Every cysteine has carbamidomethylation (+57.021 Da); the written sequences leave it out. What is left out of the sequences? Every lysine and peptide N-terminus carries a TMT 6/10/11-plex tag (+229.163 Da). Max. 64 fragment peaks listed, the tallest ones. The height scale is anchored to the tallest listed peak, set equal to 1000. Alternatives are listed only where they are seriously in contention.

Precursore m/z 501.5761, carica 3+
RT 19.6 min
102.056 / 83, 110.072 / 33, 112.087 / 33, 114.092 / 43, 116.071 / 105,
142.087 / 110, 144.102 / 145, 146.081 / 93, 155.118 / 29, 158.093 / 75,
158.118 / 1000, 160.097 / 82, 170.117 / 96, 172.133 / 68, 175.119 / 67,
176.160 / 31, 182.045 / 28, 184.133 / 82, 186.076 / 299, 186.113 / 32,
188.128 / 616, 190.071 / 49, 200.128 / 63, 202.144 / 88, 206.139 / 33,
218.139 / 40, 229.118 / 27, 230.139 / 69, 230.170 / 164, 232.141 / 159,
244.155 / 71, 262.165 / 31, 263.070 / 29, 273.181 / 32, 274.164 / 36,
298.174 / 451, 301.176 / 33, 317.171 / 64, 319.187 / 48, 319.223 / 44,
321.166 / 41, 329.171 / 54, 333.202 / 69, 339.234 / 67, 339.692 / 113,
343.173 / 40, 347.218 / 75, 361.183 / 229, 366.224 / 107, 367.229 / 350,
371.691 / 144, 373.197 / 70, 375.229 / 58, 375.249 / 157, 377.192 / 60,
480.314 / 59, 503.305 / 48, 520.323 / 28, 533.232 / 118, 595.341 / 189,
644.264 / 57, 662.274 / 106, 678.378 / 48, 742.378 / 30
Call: HIDM[Oxidation]VEGDEGR (near certain)
Modified residues: oxidation on M4; Theoretical neutral mass: 1501.7034 Da; Cleavages seen: 9 of 10; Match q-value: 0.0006; Taxon: Mus musculus; Neutral mass: 1501.706 Da; Order taken from the database: G7-D8
Assigned peaks:
102.056 → immonium E
110.072 → immonium H
112.087 → immonium R-17
158.093 → y(1)-17
175.119 → y(1)
230.170 → intact tag
232.141 → y(2)
298.174 → b(3)(2+)
339.234 → a(1)
343.173 → y(3)-18
361.183 → y(3)
367.229 → b(1)
371.691 → b(4)(2+)
480.314 → b(2)
533.232 → y(5)
595.341 → b(3)
644.264 → y(6)-18
662.274 → y(6)
678.378 → b(4)-64
742.378 → b(4)

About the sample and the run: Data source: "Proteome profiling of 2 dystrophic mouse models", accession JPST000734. The sample is from Mus musculus. Sample conditions: strain: C57BL/6 background; material: tibialis anterior muscle; health: mixed: healthy and Duchenne muscular dystrophy models; time: 16 weeks of age; multiplexed genotypes: wild type, mdx, mdx52 (3 mice each); fraction: IEF fraction 37. The protein sample was treated with trypsin for digestion. The mass spectrometer used was Q Exactive, with HCD as the fragmentation method.